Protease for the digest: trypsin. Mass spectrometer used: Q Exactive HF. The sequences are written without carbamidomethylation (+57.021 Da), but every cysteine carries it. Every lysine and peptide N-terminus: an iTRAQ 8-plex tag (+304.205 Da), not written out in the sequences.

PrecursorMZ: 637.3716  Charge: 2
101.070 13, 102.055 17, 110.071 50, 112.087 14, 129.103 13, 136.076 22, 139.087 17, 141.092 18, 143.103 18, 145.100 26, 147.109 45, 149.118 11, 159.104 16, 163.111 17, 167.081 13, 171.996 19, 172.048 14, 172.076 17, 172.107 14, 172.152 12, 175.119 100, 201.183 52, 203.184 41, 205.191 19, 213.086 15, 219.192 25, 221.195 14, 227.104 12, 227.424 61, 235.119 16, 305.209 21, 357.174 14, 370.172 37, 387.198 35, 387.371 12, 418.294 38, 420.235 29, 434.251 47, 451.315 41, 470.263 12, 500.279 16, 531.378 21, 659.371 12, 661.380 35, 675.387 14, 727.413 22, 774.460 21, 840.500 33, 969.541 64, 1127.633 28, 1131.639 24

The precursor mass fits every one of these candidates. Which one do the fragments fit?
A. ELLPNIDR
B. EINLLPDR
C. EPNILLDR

Choice B, EINLLPDR. Per candidate, the matched b and y ions number 4 for A, 8 for B and 3 for C.

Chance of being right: 98%
Fragment matches: y1+ 175.119, y3+ 387.198, y4+ 500.279, y6+ 727.413, y7+ 840.500, b1+ 434.251, b3+ 661.380, b4+ 774.460, y3-NH3+ 370.172, E immonium 102.055, R-NH3 immonium 112.087